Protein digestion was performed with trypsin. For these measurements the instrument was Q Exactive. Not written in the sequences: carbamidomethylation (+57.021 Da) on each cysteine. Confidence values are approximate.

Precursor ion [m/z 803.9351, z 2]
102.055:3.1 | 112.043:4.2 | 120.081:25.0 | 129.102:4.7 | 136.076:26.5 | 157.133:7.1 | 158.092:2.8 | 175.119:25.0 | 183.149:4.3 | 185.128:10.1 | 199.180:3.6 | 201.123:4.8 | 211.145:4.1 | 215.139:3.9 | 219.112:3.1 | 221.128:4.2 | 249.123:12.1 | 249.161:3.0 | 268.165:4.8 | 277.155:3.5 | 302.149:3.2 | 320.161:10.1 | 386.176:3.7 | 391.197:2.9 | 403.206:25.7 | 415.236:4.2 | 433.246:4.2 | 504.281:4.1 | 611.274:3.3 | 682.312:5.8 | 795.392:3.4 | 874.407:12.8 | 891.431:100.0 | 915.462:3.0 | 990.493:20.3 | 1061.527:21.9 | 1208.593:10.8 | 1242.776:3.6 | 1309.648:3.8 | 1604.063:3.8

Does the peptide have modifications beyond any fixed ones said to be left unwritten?
No, nothing to report.

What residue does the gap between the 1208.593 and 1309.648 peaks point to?
That is a gap of 101.055, so it matches threonine (T) (residue mass 101.048).

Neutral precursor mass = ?
Neutral mass: 1605.856 Da; formula: (m/z − 1.00728) × 2.

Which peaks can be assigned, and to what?
891.431 [y(7)], 136.076 [Y immonium], 403.206 [y(3)], 120.081 [F immonium], 175.119 [y(1)], 1061.527 [y(9)], 990.493 [y(8)], 874.407 [y(7)-NH3], 249.123 [internal-TF], 1208.593 [y(10)], 185.128 [b(2)], 320.161 [internal-TFA], 157.133 [a(2)], 268.165 [internal-AVP], 183.149 [internal-PI-CO], 415.236 [internal-FAVP], 433.246 [internal-AITF], 221.128 [internal-TF-CO], 211.145 [internal-PI], 215.139 [internal-IT], 1309.648 [y(11)], 386.176 [y(3)-NH3], 277.155 [internal-IY], 302.149 [internal-TFA-H2O], 219.112 [internal-FA], 249.161 [internal-IY-CO], 158.092 [y(1)-NH3]

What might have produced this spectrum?
LAITFAVPIYDNNR
Est. probability: 99%

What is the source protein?
Methyl-accepting chemotaxis protein (TPE_2184, S6A1G6, Treponema pedis), residues 151 to 164.

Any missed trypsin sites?
There are none.